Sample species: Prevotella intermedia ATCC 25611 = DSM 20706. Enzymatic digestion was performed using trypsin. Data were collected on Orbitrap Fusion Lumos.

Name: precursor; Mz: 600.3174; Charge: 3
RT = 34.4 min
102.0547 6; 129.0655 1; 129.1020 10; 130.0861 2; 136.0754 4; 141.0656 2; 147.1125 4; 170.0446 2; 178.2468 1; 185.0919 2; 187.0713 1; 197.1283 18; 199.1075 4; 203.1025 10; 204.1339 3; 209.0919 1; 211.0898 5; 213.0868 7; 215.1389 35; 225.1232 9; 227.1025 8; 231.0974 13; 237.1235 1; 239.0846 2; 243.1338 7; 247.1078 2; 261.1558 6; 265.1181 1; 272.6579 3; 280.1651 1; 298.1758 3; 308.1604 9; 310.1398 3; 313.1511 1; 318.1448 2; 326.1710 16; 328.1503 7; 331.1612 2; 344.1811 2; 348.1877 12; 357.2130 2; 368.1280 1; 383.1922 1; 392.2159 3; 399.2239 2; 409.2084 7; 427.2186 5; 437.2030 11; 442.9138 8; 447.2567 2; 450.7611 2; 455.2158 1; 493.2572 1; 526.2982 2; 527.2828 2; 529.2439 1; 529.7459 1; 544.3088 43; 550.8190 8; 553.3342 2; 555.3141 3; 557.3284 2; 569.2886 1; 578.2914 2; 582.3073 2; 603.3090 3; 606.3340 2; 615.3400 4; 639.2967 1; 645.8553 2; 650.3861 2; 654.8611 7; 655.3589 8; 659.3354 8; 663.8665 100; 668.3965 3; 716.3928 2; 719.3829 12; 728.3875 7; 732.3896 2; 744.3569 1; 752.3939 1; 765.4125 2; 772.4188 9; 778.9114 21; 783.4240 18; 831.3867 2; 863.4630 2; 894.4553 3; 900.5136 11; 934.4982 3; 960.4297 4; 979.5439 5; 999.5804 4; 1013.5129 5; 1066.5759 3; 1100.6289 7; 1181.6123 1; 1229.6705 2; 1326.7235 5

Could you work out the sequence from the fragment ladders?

At charge 3+, a precursor m/z of 600.3174 gives a neutral mass of 1797.930 Da.

For the y series, read from the C-terminus and start from water plus a proton (19.018):
y1 147.1125: +128.0947 = K
y2 261.1558: +114.0433 = N
y3 348.1877: +87.0319 = S
y4 447.2567: +99.0690 = V
y5 544.3088: +97.0521 = P
y6 659.3354: +115.0266 = D
y7 772.4188: +113.0834 = L/I
y8 900.5136: +128.0948 = K
y9 999.5804: +99.0668 = V
y10 1100.6289: +101.0485 = T
y11 1229.6705: +129.0416 = E
y12 1326.7235: +97.0530 = P
Gap between the last y ion and the whole peptide (MH+): 472.21 = a gap of unknown composition

b series, read from the N-terminus, beginning at a proton (1.007):
b2 243.1338: +242.1265 = maybe E + L/I, or K + N; order not shown
b3 344.1811: +101.0473 = T

From b 344.1811, y 1326.7235 and the neutral mass: 129.04 = E

From these steps alone: <242.1265>TEPETVKLDPVSNK. Read L as L or I.

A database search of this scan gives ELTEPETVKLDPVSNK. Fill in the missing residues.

242.1265 = EL (calculated 242.127)
Its calculated mass is 1797.936 Da, and the precursor gives 1797.930.

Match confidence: 0.99
Interpreted peaks: 147.1125 (y1 +K) | 261.1558 (y2 +N) | 348.1877 (y3 +S) | 447.2567 (y4 +V) | 544.3088 (y5 +P) | 272.6579 (y5++) | 659.3354 (y6 +D) | 772.4188 (y7 +L) | 900.5136 (y8 +K) | 450.7611 (y8++) | 999.5804 (y9 +V) | 1100.6289 (y10 +T) | 550.8190 (y10++) | 1229.6705 (y11 +E) | 615.3400 (y11++) | 1326.7235 (y12 +P) | 663.8665 (y12++) | 728.3875 (y13++ +E) | 778.9114 (y14++ +T) | 243.1338 (b2 +EL) | 344.1811 (b3 +T) | 129.1020 (y1-H2O) | 130.0861 (y1-NH3) | 331.1612 (y3-NH3) | 526.2982 (y5-H2O) | 527.2828 (y5-NH3) | 606.3340 (y11-H2O++) | 654.8611 (y12-H2O++) | 655.3589 (y12-NH3++) | 719.3829 (y13-H2O++) | 225.1232 (b2-H2O) | 326.1710 (b3-H2O) | 455.2158 (b4-H2O) | 102.0547 (a1) | 215.1389 (a2) | 185.0919 (int. DP-CO) | 197.1283 (int. PV) | 199.1075 (int. EP-CO) | 203.1025 (int. TE-CO) | 209.0919 (int. EP-H2O) | 213.0868 (int. DP) | 227.1025 (int. EP) | 231.0974 (int. TE) | 310.1398 (int. TEP-H2O) | 328.1503 (int. TEP) | 357.2130 (int. KLD) | 427.2186 (int. PETV) | 555.3141 (int. PETVK) | 668.3965 (int. PETVKL)